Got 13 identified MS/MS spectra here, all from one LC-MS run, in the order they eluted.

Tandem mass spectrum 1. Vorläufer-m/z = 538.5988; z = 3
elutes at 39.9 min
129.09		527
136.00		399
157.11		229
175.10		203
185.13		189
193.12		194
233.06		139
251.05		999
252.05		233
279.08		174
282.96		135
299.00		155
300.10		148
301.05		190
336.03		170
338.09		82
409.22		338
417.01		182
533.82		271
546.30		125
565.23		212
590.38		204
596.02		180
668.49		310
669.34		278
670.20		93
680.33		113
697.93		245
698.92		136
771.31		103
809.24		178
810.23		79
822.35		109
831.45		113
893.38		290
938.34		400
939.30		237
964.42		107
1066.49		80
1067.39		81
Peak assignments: 175.10 (y1 +R), 338.09 (y2 +Y), 409.22 (y3 +A), 565.23 (y5 +GV), 680.33 (y6 +D), 809.24 (y7 +E), 938.34 (y8 +E), 1066.49 (y9 +K), 533.82 (y9^2+), 590.38 (y10^2+ +L), 668.49 (y12^2+ +GV), 279.08 (b2 +DY), 336.03 (b3 +G), 157.11 (y1-H2O), 417.01 (b4-H2O), 251.05 (a2), 136.00 (immonium Y), 810.23 (y7 isotope), 939.30 (y8 isotope)
Top hit: DYGVLKEEDGVAYR (0.99)
Matched intensity: 56%; Cleavages seen: 11 of 13

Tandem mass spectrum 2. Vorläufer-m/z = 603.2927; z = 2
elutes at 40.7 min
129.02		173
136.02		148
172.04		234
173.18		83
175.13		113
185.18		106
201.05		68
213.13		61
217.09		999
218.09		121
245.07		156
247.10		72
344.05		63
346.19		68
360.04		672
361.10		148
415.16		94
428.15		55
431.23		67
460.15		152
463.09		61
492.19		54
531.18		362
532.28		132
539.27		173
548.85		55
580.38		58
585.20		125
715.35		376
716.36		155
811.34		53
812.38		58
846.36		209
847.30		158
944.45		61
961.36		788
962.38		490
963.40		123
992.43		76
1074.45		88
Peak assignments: 175.13 (y1 +R), 346.19 (y3 +NG), 460.15 (y4 +N), 531.18 (y5 +A), 715.35 (y7 +LA), 846.36 (y8 +M), 961.36 (y9 +D), 1074.45 (y10 +I), 245.07 (b2 +MI), 360.04 (b3 +D), 585.20 (y6-NH3), 944.45 (y9-NH3), 217.09 (a2), 463.09 (a4), 361.10 (b3 isotope), 532.28 (y5 isotope), 716.36 (y7 isotope), 962.38 (y9 isotope)
Top hit: MIDMLAANNGR (0.99)
Matched intensity: 71%; Cleavages seen: 8 of 10

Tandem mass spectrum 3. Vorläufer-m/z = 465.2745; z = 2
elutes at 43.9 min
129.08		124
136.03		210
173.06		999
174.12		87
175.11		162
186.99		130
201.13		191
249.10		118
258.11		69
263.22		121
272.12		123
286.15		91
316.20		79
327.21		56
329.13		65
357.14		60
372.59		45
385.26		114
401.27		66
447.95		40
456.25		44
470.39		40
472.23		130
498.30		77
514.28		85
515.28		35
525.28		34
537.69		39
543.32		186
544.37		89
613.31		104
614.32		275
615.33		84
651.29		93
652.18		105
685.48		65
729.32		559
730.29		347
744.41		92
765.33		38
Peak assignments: 175.11 (y1 +R), 401.27 (y3 +II), 472.23 (y4 +A), 543.32 (y5 +A), 272.12 (y5^2+), 614.32 (y6 +A), 729.32 (y7 +D), 201.13 (b2 +SL), 316.20 (b3 +D), 525.28 (y5-H2O), 173.06 (a2), 456.25 (prec-H2O^2+), 544.37 (y5 isotope), 615.33 (y6 isotope), 730.29 (y7 isotope)
Top hit: SLDAAAIIR (0.99)
Matched intensity: 62%; Cleavages seen: 6 of 8; Protein's organism: Xenopus laevis

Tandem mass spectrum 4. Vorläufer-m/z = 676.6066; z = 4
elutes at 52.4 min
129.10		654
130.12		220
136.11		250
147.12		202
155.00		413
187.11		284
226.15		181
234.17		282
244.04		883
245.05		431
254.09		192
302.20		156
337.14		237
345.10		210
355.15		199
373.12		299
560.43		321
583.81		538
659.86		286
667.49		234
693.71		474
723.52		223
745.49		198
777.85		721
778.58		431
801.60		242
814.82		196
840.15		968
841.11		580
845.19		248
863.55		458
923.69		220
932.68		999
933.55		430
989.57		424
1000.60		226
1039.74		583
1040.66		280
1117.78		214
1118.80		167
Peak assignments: 147.12 (y1 +K), 234.17 (y2 +S), 840.15 (y15^2+), 932.68 (y17^2+ +GQ), 659.86 (y18^3+ +L), 1039.74 (y19^2+ +T), 693.71 (y19^3+), 1117.78 (y21^2+ +GV), 745.49 (y21^3+), 777.85 (y22^3+ +P), 129.10 (b2 +AG), 244.04 (b3 +D), 373.12 (b4 +E), 187.11 (b4^2+), 923.69 (y17-H2O^2+), 226.15 (b3-H2O), 355.15 (b4-H2O), 863.55 (b17-H2O^2+), 345.10 (a4), 560.43 (y5 or y15^3+)
Top hit: AGDEPGVTLGQPHLSRQDLATLNVSK (0.90)
Matched intensity: 59%; Cleavages seen: 10 of 25

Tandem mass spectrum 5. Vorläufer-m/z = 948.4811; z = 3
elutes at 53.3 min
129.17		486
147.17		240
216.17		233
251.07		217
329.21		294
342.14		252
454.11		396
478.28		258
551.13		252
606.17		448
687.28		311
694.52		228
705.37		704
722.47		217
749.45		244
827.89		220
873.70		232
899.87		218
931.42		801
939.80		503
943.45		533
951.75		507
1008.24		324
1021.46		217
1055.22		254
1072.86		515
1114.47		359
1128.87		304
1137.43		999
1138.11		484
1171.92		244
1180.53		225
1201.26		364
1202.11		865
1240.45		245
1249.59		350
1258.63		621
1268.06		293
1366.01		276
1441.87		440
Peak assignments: 147.17 (y1 +K), 1114.47 (y9), 951.75 (y16^2+), 1008.24 (y17^2+ +L), 1072.86 (y18^2+ +E), 1137.43 (y19^2+ +E), 1258.63 (y21^2+ +LE), 1366.01 (y23^2+ +SQ), 329.21 (b3 +ISQ), 899.87 (b23^3+), 129.17 (y1-H2O)
Top hit: ISQLEEELEEEQGNTELVNDRLKK (0.90)
Matched intensity: 32%; Cleavages seen: 8 of 23; Protein's organism: Xenopus laevis

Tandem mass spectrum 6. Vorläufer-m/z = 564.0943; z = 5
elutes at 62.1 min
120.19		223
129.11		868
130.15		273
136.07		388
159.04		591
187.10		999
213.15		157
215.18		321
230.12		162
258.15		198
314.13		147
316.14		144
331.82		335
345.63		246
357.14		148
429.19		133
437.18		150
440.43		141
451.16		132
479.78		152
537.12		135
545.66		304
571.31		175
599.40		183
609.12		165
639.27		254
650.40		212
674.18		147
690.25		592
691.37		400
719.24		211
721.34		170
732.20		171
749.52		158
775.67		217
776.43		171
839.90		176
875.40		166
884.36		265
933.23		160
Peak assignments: 690.25 (y6), 345.63 (y6^2+), 875.40 (y8 +GK), 775.67 (y14^2+), 839.90 (y15^2+ +E), 933.23 (y16^2+ +W), 749.52 (y19^3+ +YFA), 215.18 (b2 +TL), 314.13 (b3 +V), 571.31 (b5 +KE), 129.11 (y1-H2O), 429.19 (y4-NH3), 187.10 (a2), 136.07 (immonium Y), 159.04 (immonium W)
Top hit: TLVKEYFAWEGEFKNVGKPFNQGK (0.90)
Matched intensity: 52%; Cleavages seen: 8 of 23

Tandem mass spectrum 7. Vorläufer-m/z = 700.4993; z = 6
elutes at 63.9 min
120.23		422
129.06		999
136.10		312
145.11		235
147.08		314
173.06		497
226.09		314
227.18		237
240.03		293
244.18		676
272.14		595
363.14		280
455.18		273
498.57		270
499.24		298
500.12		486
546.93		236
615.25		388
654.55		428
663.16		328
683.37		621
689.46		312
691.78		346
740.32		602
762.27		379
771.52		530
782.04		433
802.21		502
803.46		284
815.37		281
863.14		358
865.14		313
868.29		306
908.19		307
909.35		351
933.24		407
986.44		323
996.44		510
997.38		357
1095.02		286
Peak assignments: 363.14 (y3 +STR), 500.12 (y4 +H), 615.25 (y5 +D), 762.27 (y6 +F), 909.35 (y7 +F), 455.18 (y7^2+), 908.19 (y22^3+), 802.21 (b7), 803.46 (b14^2+), 868.29 (b15^2+ +E), 240.03 (b2-H2O), 498.57 (b9^2+ or y8^2+), 996.44 (y8 or b9)
Top hit: KEENTEAPPHELTEEEKQQILHSEEFVSFFDHSTR (0.90)
Matched intensity: 29%; Cleavages seen: 9 of 34

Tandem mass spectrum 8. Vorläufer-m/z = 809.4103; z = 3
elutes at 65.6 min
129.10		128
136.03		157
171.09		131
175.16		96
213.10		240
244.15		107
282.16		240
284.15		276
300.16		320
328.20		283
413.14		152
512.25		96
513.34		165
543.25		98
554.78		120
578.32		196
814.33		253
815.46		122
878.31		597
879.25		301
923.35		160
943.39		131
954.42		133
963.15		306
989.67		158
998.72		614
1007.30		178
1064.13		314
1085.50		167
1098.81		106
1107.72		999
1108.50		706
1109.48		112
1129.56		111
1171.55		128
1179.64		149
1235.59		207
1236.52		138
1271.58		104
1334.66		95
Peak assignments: 1085.50 (y10), 543.25 (y10^2+), 1271.58 (y12 +SV), 963.15 (y18^2+), 998.72 (y19^2+ +A), 1064.13 (y20^2+ +M), 1107.72 (y21^2+ +S), 213.10 (b2 +(ac)-AV), 300.16 (b3 +S), 129.10 (y1-H2O), 989.67 (y19-H2O^2+), 282.16 (b3-H2O), 413.14 (b4-H2O), 814.33 (b8-H2O), 578.32 (y6 or b11^2+), 136.03 (immonium Y), 815.46 (b8-H2O isotope)
Top hit: (ac)-AVSMACARPLISVYSEKGETSGK (0.90)
Matched intensity: 50%; Cleavages seen: 6 of 22; Protein's organism: Xenopus laevis

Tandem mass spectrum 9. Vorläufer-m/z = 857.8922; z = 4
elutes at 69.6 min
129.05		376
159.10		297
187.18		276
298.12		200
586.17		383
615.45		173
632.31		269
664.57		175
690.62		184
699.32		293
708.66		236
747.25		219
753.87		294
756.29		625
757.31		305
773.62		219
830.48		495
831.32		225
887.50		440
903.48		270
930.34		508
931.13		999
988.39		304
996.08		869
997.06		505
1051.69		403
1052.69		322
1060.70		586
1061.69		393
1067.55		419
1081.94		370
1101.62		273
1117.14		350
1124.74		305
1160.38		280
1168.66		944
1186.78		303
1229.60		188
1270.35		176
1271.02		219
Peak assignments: 632.31 (y5), 747.25 (y6 +D), 988.39 (y8 +LQ), 1101.62 (y9 +L), 1229.60 (y10 +K), 708.66 (y11^2+ +W), 830.48 (y13^2+ +DE), 996.08 (y16^2+ +MSL), 664.57 (y16^3+), 1060.70 (y17^2+ +E), 1124.74 (y18^2+ +Q), 1270.35 (y21^2+ +GFS), 1081.94 (y27^3+), 187.18 (b2 +VS), 129.05 (y1-H2O), 298.12 (b3-H2O), 615.45 (y10^2+ or y5-NH3), 930.34 (y15^2+ or b9-NH3), 159.10 (immonium W)
Top hit: VSEETNDDGFSQEMSLDEWKLLQDQNRSK (0.90)
Matched intensity: 43%; Cleavages seen: 12 of 28

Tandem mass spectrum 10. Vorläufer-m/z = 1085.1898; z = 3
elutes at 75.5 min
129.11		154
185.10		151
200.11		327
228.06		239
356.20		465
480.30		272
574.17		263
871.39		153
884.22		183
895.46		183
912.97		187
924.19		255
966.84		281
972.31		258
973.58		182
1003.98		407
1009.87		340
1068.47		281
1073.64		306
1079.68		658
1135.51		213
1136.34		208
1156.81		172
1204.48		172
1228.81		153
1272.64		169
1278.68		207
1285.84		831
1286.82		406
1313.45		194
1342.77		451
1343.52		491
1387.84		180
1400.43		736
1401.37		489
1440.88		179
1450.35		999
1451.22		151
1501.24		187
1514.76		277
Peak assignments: 480.30 (y4), 871.39 (y7 +YLD), 1135.51 (y9 +YT), 1272.64 (y10 +H), 1514.76 (y12 +EL), 1285.84 (y21^2+), 1342.77 (y22^2+ +N), 895.46 (y22^3+), 1400.43 (y23^2+ +D), 966.84 (y24^3+ +V), 1009.87 (y25^3+ +Q), 228.06 (b2 +NL), 356.20 (b3 +Q), 1073.64 (b9), 1387.84 (b23^2+), 1440.88 (y24-H2O^2+), 200.11 (a2)
Top hit: NLQVDNPYEINRAPDELHYTYLDTFGR (0.90)
Matched intensity: 45%; Cleavages seen: 11 of 26; Protein's organism: Xenopus laevis

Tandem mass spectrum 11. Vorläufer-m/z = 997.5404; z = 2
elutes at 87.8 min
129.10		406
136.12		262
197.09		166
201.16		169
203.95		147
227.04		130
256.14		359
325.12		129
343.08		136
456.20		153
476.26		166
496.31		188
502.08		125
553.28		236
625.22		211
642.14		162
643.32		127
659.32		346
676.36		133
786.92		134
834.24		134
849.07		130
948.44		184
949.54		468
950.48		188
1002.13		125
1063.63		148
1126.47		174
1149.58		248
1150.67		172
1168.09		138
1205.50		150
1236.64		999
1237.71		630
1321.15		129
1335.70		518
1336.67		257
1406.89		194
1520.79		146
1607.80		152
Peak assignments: 476.26 (y4), 676.36 (y6 +SL), 949.54 (y9 +ATT), 1149.58 (y11 +SL), 1236.64 (y12 +S), 1335.70 (y13 +V), 1406.89 (y14 +A), 1520.79 (y15 +N), 1607.80 (y16 +S), 659.32 (b7), 256.14 (b3-H2O), 456.20 (b5-H2O), 642.14 (b7-NH3), 950.48 (y9 isotope), 1150.67 (y11 isotope), 1237.71 (y12 isotope), 1336.67 (y13 isotope)
Top hit: ATTLSNAVSSLATTSLSLTR (0.90)
Matched intensity: 58%; Cleavages seen: 9 of 19

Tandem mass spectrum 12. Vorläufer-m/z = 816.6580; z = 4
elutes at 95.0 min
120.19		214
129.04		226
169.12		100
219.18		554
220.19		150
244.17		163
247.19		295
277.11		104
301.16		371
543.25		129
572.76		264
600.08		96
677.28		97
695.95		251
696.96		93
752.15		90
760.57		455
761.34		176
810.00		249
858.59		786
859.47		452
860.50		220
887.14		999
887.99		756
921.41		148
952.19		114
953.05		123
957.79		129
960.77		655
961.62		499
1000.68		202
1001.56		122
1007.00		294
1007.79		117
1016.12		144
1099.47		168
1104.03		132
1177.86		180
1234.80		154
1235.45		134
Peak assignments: 244.17 (y2 +PK), 301.16 (y3 +G), 543.25 (y5 +LE), 695.95 (y12^2+), 760.57 (y13^2+ +E), 810.00 (y14^2+ +V), 858.59 (y15^2+ +P), 572.76 (y15^3+), 887.14 (y16^2+ +G), 960.77 (y17^2+ +F), 1104.03 (y20^2+ +GTQ), 1234.80 (y22^2+ +DF), 247.19 (b2 +VF), 129.04 (y1-H2O), 219.18 (a2), 120.19 (immonium F)
Top hit: VFEEYKDFGTQFGPVECLNTRLFLEGPK (0.90)
Matched intensity: 56%; Cleavages seen: 12 of 27; Protein's organism: Xenopus laevis

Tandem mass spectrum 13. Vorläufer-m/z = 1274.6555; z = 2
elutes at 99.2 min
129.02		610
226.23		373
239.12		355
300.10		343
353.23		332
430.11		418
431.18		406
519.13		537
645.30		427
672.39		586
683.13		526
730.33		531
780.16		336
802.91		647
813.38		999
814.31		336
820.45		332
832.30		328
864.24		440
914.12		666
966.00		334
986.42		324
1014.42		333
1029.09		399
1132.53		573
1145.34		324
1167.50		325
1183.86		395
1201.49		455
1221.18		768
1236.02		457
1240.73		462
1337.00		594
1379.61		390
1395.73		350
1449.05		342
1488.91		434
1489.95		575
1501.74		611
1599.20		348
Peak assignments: 430.11 (y4), 645.30 (y6 +SQ), 813.38 (y8 +PA), 1132.53 (y11 +FAT), 1488.91 (y15), 519.13 (b4), 832.30 (b7 +LLS), 239.12 (b2-H2O), 814.31 (y8 isotope)
Top hit: KQFDLLSDLGADIFATPASQPSAR (0.90)
Matched intensity: 24%; Cleavages seen: 7 of 23

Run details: Sample species: Xenopus laevis. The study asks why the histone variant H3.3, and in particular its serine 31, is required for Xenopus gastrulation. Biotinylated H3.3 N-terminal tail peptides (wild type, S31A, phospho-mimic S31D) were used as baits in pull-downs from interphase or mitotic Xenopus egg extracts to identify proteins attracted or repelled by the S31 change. The sample: material: egg extract; extract: biotinylated H3.3 N-terminal tail peptide pull-down, streptavidin beads. Enzyme: trypsin. Spectra were recorded on Orbitrap Fusion using HCD fragmentation. Low-resolution MS/MS; allow 0.5 m/z on fragment masses.